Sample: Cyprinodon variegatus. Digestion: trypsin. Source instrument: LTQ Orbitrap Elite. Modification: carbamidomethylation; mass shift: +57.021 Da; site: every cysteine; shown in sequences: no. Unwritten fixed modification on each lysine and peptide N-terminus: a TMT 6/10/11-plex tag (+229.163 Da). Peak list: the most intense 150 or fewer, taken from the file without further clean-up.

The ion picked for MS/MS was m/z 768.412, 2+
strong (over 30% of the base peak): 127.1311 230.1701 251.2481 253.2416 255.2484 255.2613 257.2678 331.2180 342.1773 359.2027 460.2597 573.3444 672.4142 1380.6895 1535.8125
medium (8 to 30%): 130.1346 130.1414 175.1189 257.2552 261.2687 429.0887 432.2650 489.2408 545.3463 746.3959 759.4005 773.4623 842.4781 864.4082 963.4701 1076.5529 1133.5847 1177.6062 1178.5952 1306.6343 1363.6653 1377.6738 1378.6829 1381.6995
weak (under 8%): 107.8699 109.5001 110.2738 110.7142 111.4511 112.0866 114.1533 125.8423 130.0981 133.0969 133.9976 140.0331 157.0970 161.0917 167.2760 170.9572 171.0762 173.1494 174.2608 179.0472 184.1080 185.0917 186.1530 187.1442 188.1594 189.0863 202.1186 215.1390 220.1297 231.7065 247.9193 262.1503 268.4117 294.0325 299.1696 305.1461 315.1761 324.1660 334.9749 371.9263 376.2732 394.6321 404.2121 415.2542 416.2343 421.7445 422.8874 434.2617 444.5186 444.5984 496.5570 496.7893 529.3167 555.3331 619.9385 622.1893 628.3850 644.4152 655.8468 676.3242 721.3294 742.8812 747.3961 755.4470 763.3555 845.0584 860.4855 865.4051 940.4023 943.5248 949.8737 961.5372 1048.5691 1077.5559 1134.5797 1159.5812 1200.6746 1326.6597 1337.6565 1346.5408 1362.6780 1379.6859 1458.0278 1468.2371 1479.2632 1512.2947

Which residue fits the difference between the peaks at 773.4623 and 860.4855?
Measured gap 87.0232 versus residue mass 87.0320: a match to serine (S).

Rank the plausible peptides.
ETIVTSTSEPSR, 99%

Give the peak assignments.
mz,ion
112.0866,imm(R-NH3)
127.1311,reporter
130.1346,reporter
130.1414,reporter
175.1189,y1
230.1701,cleaved tag
262.1503,y2
331.2180,a1
342.1773,y3-NH3
359.2027,y3
415.2542,int. TIVT
432.2650,a2
460.2597,b2
545.3463,a3
555.3331,b3-H2O
573.3444,b3
644.4152,a4
672.4142,b4
676.3242,y6
755.4470,b5-H2O
759.4005,precursor-H2O++
763.3555,y7
773.4623,b5
842.4781,b6-H2O
860.4855,b6
864.4082,y8
865.4051,y8 iso1
943.5248,b7-H2O
961.5372,b7
963.4701,y9
1048.5691,b8
1076.5529,y10
1077.5559,y10 iso1
1159.5812,y11-H2O
1177.6062,b9
1535.8125,precursor

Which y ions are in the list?
y1, y2, y3, y6, y7, y8, y9 and y10.

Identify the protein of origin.
Glucosidase 2 subunit beta (A0A3Q2E7R0), residues 494 to 505.

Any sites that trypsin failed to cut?
None.